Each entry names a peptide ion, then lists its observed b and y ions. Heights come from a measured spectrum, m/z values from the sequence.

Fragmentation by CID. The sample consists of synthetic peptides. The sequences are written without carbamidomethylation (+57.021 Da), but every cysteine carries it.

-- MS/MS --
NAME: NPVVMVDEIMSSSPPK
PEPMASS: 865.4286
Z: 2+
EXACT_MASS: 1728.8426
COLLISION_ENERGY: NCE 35
(1518.754, 40) [y(14)];
(1419.686, 539) [y(13)];
(1389.639, 360) [b(13)];
(1320.617, 999) [y(12)];
(1302.607, 100) [b(12)];
(1215.575, 280) [b(11)];
(1189.577, 559) [y(11)];
(1128.543, 559) [b(10)];
(1090.509, 769) [y(10)];
(997.502, 470) [b(9)];
(975.482, 240) [y(9)];
(884.418, 130) [b(8)];
(846.439, 260) [y(8)];
(808.407, 130) [y(15)++];
(759.881, 30) [y(14)++];
(755.376, 150) [b(7)];
(733.355, 420) [y(7)];
(710.347, 20) [y(13)++];
(660.812, 20) [y(12)++];
(640.349, 310) [b(6)];
(602.314, 839) [y(6)];
(595.292, 20) [y(11)++];
(541.280, 190) [b(5)];
(515.282, 140) [y(5)];
(428.250, 230) [y(4)];
(410.240, 250) [b(4)];
(341.218, 759) [y(3)];
(311.171, 180) [b(3)];
(244.166, 10) [y(2)]

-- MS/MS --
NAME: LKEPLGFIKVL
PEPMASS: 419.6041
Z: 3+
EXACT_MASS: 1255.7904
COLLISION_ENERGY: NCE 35
(898.540, 292) [b(8)];
(789.523, 61) [y(7)];
(785.456, 154) [b(7)];
(676.439, 338) [y(6)];
(638.387, 123) [b(6)];
(619.418, 307) [y(5)];
(581.366, 430) [b(5)];
(572.360, 953) [y(10)++];
(563.355, 999) [b(10)++];
(513.821, 753) [b(9)++];
(508.313, 46) [y(9)++];
(472.349, 860) [y(4)];
(468.282, 200) [b(4)];
(449.773, 169) [b(8)++];
(395.265, 77) [y(7)++];
(393.231, 307) [b(7)++];
(371.229, 138) [b(3)];
(359.265, 399) [y(3)];
(338.723, 215) [y(6)++];
(319.697, 246) [b(6)++];
(310.213, 354) [y(5)++];
(291.186, 354) [b(5)++];
(242.186, 277) [b(2)];
(236.678, 92) [y(4)++];
(234.644, 31) [b(4)++];
(231.170, 277) [y(2)];
(132.102, 215) [y(1)]

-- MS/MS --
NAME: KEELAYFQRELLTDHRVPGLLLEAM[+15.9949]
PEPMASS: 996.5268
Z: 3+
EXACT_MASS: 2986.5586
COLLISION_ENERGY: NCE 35
(1736.885, 327) [b(14)];
(1520.811, 18) [b(12)];
(1467.762, 55) [y(13)];
(1430.239, 36) [y(24)++];
(1411.764, 545) [b(24)++];
(1407.727, 18) [b(11)];
(1376.245, 854) [b(23)++];
(1366.715, 182) [y(12)];
(1365.718, 127) [y(23)++];
(1311.724, 854) [b(22)++];
(1301.197, 145) [y(22)++];
(1294.643, 73) [b(10)];
(1255.182, 582) [b(21)++];
(1251.688, 472) [y(11)];
(1244.655, 109) [y(21)++];
(1209.136, 164) [y(20)++];
(1198.640, 400) [b(20)++];
(1165.600, 36) [b(9)];
(1142.098, 36) [b(19)++];
(1127.604, 109) [y(19)++];
(1114.629, 109) [y(10)];
(1113.587, 73) [b(18)++];
(1065.061, 836) [b(17)++];
(1015.526, 382) [b(16)++];
(958.528, 91) [y(9)];
(937.476, 309) [b(15)++];
(911.990, 273) [y(16)++];
(881.440, 109) [b(7)];
(868.946, 999) [b(14)++];
(859.459, 472) [y(8)];
(847.469, 273) [y(15)++];
(811.433, 109) [b(13)++];
(790.927, 127) [y(14)++];
(762.407, 55) [y(7)];
(760.909, 127) [b(12)++];
(734.372, 91) [b(6)];
(705.385, 73) [y(6)];
(704.367, 109) [b(11)++];
(683.861, 55) [y(12)++];
(647.825, 36) [b(10)++];
(626.348, 127) [y(11)++];
(592.301, 73) [y(5)];
(583.304, 18) [b(9)++];
(571.309, 55) [b(5)];
(557.818, 18) [y(10)++];
(479.217, 55) [y(4)];
(387.187, 18) [b(3)]

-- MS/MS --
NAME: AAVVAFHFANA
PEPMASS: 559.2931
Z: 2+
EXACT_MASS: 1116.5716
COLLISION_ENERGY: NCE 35
(1028.531, 23) [b(10)];
(975.505, 57) [y(9)];
(914.488, 999) [b(9)];
(876.436, 329) [y(8)];
(843.451, 68) [b(8)];
(777.368, 443) [y(7)];
(706.331, 397) [y(6)];
(696.383, 216) [b(7)];
(523.775, 91) [y(10)++];
(514.769, 976) [b(10)++];
(488.256, 329) [y(9)++];
(457.748, 114) [b(9)++];
(438.722, 34) [y(8)++];
(422.203, 159) [y(4)];
(412.255, 318) [b(5)];
(341.218, 193) [b(4)];
(275.135, 11) [y(3)];
(242.150, 193) [b(3)];
(204.098, 238) [y(2)]

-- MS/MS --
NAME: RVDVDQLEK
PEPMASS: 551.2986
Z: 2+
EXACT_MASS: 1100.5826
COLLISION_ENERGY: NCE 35
(955.484, 659) [b(8)];
(945.489, 40) [y(8)];
(846.420, 40) [y(7)];
(826.442, 480) [b(7)];
(731.393, 280) [y(6)];
(713.358, 460) [b(6)];
(632.325, 40) [y(5)];
(585.299, 999) [b(5)];
(517.298, 460) [y(4)];
(478.246, 30) [b(8)++];
(473.248, 30) [y(8)++];
(470.272, 130) [b(4)];
(413.725, 30) [b(7)++];
(389.239, 100) [y(3)];
(371.204, 380) [b(3)];
(357.182, 40) [b(6)++];
(276.155, 110) [y(2)];
(259.153, 30) [y(4)++];
(256.177, 30) [b(2)]